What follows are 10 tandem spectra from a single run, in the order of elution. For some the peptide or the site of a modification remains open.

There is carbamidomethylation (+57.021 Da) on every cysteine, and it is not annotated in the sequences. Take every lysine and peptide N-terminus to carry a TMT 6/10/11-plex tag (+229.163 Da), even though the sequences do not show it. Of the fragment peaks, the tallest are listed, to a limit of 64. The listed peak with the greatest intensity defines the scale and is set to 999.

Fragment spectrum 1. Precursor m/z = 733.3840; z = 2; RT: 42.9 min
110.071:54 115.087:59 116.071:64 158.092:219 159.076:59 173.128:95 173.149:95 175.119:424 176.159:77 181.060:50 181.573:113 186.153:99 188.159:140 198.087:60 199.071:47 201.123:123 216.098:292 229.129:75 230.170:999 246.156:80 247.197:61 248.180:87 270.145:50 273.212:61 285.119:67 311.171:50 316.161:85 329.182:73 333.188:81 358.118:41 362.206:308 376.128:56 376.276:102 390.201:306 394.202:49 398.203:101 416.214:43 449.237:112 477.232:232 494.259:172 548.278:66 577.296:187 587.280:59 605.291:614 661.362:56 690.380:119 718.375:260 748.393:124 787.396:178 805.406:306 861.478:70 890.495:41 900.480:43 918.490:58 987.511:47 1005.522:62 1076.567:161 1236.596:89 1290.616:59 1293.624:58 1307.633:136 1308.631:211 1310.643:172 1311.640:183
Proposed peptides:
  CSQISLSQSAR, 99%
Modifications: only the fixed ones
Chemical formula: C56[13C]4H105N18[15N]O21S
Precursor mass error: -1.6 ppm
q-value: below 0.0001
Protein match: Exopolyphosphatase PRUNE1 (Prune1, Q8BIW1)
Residues: 438-448
Order not shown by the fragments: none
Fragment matches:
158.092: y1-NH3
159.076: internal-SA
173.128: internal-IS-CO
175.119: y1
198.087: internal-SQ-H2O
201.123: internal-IS
216.098: internal-SQ
229.129: y2-NH3
230.170: whole tag
246.156: y2
311.171: internal-SQI-H2O
316.161: y3-NH3
329.182: internal-SQI
333.188: y3
362.206: a1
390.201: b1
416.214: internal-SQIS
449.237: a2
477.232: b2
548.278: y5
577.296: a3
587.280: b3-H2O
605.291: b3
661.362: y6
690.380: a4
718.375: b4
748.393: y7
787.396: b5-H2O
805.406: b5
861.478: y8
890.495: a6
900.480: b6-H2O
918.490: b6
987.511: b7-H2O
1005.522: b7
1076.567: y10

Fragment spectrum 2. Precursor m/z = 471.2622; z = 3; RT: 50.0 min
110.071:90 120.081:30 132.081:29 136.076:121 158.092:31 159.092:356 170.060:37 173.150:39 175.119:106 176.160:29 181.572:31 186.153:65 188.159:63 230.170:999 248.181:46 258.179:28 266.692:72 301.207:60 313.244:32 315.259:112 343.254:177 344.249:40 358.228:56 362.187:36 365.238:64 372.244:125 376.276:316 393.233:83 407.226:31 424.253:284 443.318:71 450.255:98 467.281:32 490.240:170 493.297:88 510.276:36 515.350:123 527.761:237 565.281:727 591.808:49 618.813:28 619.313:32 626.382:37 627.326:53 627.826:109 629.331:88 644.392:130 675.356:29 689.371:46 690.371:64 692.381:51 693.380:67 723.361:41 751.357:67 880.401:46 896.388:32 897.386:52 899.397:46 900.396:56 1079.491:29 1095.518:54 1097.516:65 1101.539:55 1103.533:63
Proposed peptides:
  YGDWERK, 99%
Modifications: only the fixed ones
Chemical formula: C59[13C]8H100N14[15N]2O17
Precursor mass error: -1.0 ppm
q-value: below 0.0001
Protein match: Succinate dehydrogenase assembly factor 4, mitochondrial (Sdhaf4, Q8BTE0)
Residues: 92-98
Order not shown by the fragments: none
Fragment matches:
136.076: imm. Y
159.092: imm. W
230.170: whole tag
258.179: y2-NH3^2
266.692: y2^2
365.238: a1
376.276: y1
393.233: b1
424.253: y4^2
450.255: b2
510.276: y6^2
515.350: y2-NH3
565.281: b3
644.392: y3-NH3
723.361: a4
751.357: b4
880.401: b5

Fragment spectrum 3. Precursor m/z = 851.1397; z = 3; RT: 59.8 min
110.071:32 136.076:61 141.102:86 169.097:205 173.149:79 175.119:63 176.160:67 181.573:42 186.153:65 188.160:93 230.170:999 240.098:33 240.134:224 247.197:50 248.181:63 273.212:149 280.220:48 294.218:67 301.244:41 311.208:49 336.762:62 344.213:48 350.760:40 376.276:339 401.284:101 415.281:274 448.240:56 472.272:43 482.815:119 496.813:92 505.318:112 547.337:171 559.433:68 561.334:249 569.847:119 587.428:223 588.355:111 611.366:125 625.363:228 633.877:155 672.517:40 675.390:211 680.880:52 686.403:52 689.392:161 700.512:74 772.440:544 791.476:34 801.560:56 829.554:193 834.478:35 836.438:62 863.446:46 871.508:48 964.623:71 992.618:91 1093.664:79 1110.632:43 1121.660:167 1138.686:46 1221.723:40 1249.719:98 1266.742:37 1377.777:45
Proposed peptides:
  KIEYEQQPAAVPSM[Oxidation]EK, 99%
Modifications: oxidation on M14
Chemical formula: C105[13C]12H190N23[15N]3O34S
Precursor mass error: +0.0 ppm
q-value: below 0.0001
Protein match: SH3 and multiple ankyrin repeat domains protein 1 (Shank1, D3YZU1)
Residues: 803-818
Order not shown by the fragments: P8-V11, P12-M14
Fragment matches:
136.076: imm. Y
230.170: whole tag
240.134: internal-PAA
294.218: b1^2
350.760: b2^2
376.276: y1
415.281: b3^2
496.813: b4^2
505.318: y2
559.433: a1
561.334: b5^2
587.428: b1
588.355: y3-CH4SO
625.363: b6^2
672.517: a2
675.390: y4-CH4SO
680.880: b7-NH3^2
689.392: b7^2
700.512: b2
772.440: y5-CH4SO
801.560: a3
829.554: b3
836.438: y5
871.508: y6-CH4SO
964.623: a4
992.618: b4
1093.664: a5
1110.632: y9-CH4SO
1121.660: b5
1221.723: a6
1249.719: b6
1377.777: b7

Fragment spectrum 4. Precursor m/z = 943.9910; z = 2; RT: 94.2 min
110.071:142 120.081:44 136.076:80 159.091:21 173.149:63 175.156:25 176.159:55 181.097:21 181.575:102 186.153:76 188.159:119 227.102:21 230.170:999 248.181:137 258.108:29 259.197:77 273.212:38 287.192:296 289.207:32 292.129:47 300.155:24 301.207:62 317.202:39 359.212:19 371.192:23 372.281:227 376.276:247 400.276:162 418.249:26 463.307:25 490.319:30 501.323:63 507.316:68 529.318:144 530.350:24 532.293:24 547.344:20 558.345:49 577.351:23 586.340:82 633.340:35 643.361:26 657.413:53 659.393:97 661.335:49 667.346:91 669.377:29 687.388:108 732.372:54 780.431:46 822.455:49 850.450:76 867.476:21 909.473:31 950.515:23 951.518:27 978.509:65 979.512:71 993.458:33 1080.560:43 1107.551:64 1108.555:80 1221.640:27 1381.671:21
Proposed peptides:
  GIEGTYQELCMK, 99%
Modifications: only the fixed ones
Chemical formula: C76[13C]8H137N17[15N]2O25S2
Precursor mass error: -0.5 ppm
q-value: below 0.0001
Protein match: Long-chain-fatty-acid--CoA ligase 6 (Acsl6, Q91WC3)
Residues: 616-627
Order not shown by the fragments: none
Fragment matches:
136.076: imm. Y
230.170: whole tag
259.197: a1
287.192: b1
300.155: internal-IEG
371.192: internal-QEL
372.281: a2
376.276: y1
400.276: b2
501.323: a3
507.316: y2
529.318: b3
558.345: a4
586.340: b4
659.393: a5
667.346: y3
669.377: b5-H2O
687.388: b5
780.431: y4
822.455: a6
850.450: b6
909.473: y5
950.515: a7
951.518: a7 13C
978.509: b7
979.512: b7 13C
1107.551: b8
1108.555: b8 13C
Likely also present: STNEAMEWMNSK, charge 2, m/z 943.46; its peaks: b2 418.249, y2 463.307, b3 532.293, y3 577.351, b4 661.335, b5 732.372

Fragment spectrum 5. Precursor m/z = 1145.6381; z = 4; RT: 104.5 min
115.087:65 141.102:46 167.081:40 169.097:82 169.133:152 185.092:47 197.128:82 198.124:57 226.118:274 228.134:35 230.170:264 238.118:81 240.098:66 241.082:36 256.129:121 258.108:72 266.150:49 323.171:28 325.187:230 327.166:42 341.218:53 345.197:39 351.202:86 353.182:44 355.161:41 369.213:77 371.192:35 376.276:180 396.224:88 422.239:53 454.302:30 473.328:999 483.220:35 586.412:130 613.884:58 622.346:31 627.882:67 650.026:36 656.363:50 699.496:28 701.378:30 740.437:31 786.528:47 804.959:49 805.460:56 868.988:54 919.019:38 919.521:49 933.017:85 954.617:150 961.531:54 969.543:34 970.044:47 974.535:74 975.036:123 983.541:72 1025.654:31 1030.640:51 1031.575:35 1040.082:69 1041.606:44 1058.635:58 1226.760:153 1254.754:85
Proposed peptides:
  DREAKPVPQEQQTLPSVSAEQEVPQPVQAPASLLPK, 90%
Modifications: only the fixed ones
Chemical formula: C194[13C]12H339N50[15N]3O63
Precursor mass error: -0.7 ppm
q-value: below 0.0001
Protein match: Uncharacterized protein C1orf198 homolog (Q8C3W1)
Residues: 237-272
Order not shown by the fragments: R2-A4, P6-V7, P8-Q9, P15-Q28, P30-A31
Fragment matches:
141.102: internal-AP-CO
167.081: internal-PS-H2O
169.097: internal-AP
169.133: internal-PV-CO
185.092: internal-PS
197.128: internal-PV
198.124: internal-PQ-CO
226.118: internal-PQ
228.134: internal-VQ
230.170: whole tag
238.118: internal-PAS-H2O
240.098: internal-QE-H2O
256.129: internal-PAS
258.108: internal-QE
323.171: internal-PQP
325.187: internal-VPQ
327.166: internal-APAS
345.197: b1
355.161: internal-PQE
369.213: internal-PASL
371.192: internal-PSVS
376.276: y1
396.224: internal-PVQA
422.239: internal-PVPQ
473.328: y2
483.220: internal-PQEQ
586.412: y3
622.346: b12^3
627.882: b7^2
699.496: y4
701.378: b4
740.437: b9^2
786.528: y5
804.959: b10^2
805.460: b10^2 13C
868.988: b11^2
933.017: b12^2
954.617: y7
974.535: b13-H2O^2
975.036: b13-NH3^2
983.541: b13^2
1025.654: y8
1030.640: a5
1031.575: b14-NH3^2
1040.082: b14^2
1041.606: b5-NH3
1058.635: b5
1226.760: a7
1254.754: b7

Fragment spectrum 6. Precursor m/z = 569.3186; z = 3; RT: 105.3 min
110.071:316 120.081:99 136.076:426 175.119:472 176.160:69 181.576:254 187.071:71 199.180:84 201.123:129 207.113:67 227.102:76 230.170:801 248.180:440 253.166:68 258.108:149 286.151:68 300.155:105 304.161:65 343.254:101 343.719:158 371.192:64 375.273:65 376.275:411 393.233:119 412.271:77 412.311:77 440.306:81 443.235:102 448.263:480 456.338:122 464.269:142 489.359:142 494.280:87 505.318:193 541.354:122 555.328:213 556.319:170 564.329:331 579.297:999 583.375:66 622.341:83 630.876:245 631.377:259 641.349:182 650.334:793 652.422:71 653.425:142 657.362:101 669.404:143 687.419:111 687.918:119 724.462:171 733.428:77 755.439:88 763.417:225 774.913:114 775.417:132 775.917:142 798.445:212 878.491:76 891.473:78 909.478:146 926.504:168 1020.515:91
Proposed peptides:
  YADALQEIIRER, 99%
Modifications: only the fixed ones
Chemical formula: C72[13C]4H125N20[15N]O23
Precursor mass error: -1.3 ppm
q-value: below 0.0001
Protein match: Sulfide:quinone oxidoreductase, mitochondrial (Sqor, Q9R112)
Residues: 242-253
Order not shown by the fragments: I8-R10
Fragment matches:
136.076: imm. Y
175.119: y1
187.071: internal-AD
230.170: whole tag
258.108: internal-QE
286.151: y2-H2O
300.155: internal-DAL
304.161: y2
343.719: y5^2
371.192: internal-LQE
393.233: b1
443.235: y3-NH3
464.269: b2
556.319: y4-NH3
564.329: y9^2
579.297: b3
622.341: a4
650.334: b4
657.362: y11^2
669.404: y5-NH3
763.417: b5
798.445: y6-NH3
891.473: b6
926.504: y7-NH3
1020.515: b7

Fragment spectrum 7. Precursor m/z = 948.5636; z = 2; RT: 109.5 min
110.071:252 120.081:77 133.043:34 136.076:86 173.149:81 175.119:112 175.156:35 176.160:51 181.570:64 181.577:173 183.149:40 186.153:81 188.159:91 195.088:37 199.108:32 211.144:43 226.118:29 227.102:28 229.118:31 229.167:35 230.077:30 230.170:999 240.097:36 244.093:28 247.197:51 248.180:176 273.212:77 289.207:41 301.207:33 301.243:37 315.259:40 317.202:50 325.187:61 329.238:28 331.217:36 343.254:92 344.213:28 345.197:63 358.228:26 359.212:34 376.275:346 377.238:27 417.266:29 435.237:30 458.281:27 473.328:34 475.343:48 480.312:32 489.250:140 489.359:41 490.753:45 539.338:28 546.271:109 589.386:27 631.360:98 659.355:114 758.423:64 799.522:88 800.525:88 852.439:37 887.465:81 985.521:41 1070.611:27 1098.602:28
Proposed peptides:
  SGDGIVEPIPLNVK, 99%
Modifications: only the fixed ones
Chemical formula: C80[13C]8H148N18[15N]2O25
Precursor mass error: -0.4 ppm
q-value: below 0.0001
Protein match: G patch domain-containing protein 11 (Gpatch11, Q3UFS4)
Residues: 91-104
Order not shown by the fragments: G2-D3, P8-I9, P10-L11
Fragment matches:
230.077: internal-GDG
230.170: whole tag
289.207: a1
317.202: b1
325.187: internal-PLN
376.275: y1
475.343: y2
489.250: b3
546.271: b4
589.386: y3
631.360: a5
659.355: b5
758.423: b6
799.522: y5
800.525: y5 13C
887.465: b7

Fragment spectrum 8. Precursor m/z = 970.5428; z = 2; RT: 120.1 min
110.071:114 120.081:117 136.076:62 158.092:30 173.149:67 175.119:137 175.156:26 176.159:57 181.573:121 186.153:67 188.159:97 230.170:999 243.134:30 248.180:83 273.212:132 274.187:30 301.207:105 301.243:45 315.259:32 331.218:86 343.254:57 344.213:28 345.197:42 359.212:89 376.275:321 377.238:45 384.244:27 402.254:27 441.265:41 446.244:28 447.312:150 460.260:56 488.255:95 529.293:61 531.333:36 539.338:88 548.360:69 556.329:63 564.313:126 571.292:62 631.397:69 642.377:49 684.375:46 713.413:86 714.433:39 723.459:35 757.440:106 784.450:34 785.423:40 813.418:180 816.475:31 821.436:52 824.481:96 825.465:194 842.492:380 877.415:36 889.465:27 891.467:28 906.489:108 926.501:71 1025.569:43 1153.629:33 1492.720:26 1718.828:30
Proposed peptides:
  EEM[Oxidation]LEIVQAIYK, 80%
Fragment matches:
136.076: imm. Y
230.170: whole tag
331.218: a1
359.212: b1
376.275: y1
460.260: a2
488.255: b2
539.338: y2
571.292: b3-CH4SO
684.375: b4-CH4SO
723.459: y4
813.418: b5-CH4SO
877.415: b5
926.501: b6-CH4SO
1025.569: b7-CH4SO
1153.629: b8-CH4SO

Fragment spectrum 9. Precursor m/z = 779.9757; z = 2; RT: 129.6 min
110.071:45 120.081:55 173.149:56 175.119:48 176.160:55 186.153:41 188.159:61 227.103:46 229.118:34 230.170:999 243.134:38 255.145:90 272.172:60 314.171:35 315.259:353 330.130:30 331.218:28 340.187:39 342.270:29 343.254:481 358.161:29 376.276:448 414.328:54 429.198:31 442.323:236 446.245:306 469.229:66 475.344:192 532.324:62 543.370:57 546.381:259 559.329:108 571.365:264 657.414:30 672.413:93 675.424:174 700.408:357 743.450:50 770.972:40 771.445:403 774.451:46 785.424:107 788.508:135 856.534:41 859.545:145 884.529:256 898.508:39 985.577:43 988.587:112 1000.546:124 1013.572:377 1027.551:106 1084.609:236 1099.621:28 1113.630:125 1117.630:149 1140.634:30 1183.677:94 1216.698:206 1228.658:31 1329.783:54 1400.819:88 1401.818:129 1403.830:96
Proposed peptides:
  IVEEALEAVK, 99%
Modifications: only the fixed ones
Chemical formula: C65[13C]8H125N13[15N]2O21
Precursor mass error: -1.0 ppm
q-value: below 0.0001
Protein match: Catenin alpha-2 (Ctnna2, Q61301)
Residues: 155-164
Order not shown by the fragments: none
Fragment matches:
229.118: internal-VE
230.170: whole tag
243.134: internal-LE
314.171: internal-EAL
315.259: a1
330.130: internal-EEA
343.254: b1
358.161: internal-VEE
376.276: y1
414.328: a2
429.198: internal-VEEA
442.323: b2
475.344: y2
543.370: a3
546.381: y3
571.365: b3
657.414: y4-H2O
672.413: a4
675.424: y4
700.408: b4
743.450: a5
770.972: precursor-H2O^2
771.445: b5
788.508: y5
856.534: a6
859.545: y6
884.529: b6
985.577: a7
988.587: y7
1013.572: b7
1084.609: b8
1099.621: y8-H2O
1117.630: y8
1183.677: b9
1216.698: y9

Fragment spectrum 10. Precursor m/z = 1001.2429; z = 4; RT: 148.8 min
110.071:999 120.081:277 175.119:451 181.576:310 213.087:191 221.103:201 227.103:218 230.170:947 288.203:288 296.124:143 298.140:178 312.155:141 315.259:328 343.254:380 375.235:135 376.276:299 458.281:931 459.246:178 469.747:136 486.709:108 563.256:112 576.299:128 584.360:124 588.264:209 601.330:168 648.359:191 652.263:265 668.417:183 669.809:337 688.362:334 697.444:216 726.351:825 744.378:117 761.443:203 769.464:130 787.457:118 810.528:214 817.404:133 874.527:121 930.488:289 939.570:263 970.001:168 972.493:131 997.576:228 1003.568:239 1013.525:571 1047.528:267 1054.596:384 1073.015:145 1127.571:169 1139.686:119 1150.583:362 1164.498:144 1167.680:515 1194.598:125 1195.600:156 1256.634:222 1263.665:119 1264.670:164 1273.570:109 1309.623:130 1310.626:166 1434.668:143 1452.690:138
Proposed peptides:
  IDPLTLDGLHM[Oxidation]LNDPDM[Oxidation]VLADPATEDTFRMDRL, 90%
Modifications: oxidation on M11 and oxidation on M17
Chemical formula: C169[13C]4H278N43[15N]O58S3
Precursor mass error: +0.0 ppm
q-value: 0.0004
Protein match: CREB-regulated transcription coactivator 1 (Crtc1, Q68ED7)
Residues: 598-630
Order not shown by the fragments: P3-L4, L6-D7, H10-D21, P22-D26, T27-D31, R32-L33
Fragment matches:
110.071: imm. H
120.081: imm. F
230.170: whole tag
288.203: y2
315.259: a1
343.254: b1
458.281: b2
469.747: y7^2
668.417: b4
726.351: y12^2
769.464: b5
997.576: b7
1054.596: b8
1139.686: a9
1167.680: b9
1434.668: y12-NH3

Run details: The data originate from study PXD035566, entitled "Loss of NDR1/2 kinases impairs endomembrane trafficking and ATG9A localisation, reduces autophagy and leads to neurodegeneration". This sample is of Mus musculus origin. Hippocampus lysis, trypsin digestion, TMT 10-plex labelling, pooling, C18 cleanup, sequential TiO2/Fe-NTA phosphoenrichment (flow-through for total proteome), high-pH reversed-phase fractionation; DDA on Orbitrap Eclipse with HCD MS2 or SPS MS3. Recorded for this sample: strain: C57BL/6J background; material: hippocampus; time: postnatal day 20; extract: total proteome (phospho-enrichment flow-through), high-pH reversed-phase fraction; tmt mix: 5 control and 5 Ndr1/2 double knockout hippocampi; fraction: high-pH fraction 4. enzyme=trypsin. Recorded with HCD fragmentation (instrument: Orbitrap Eclipse).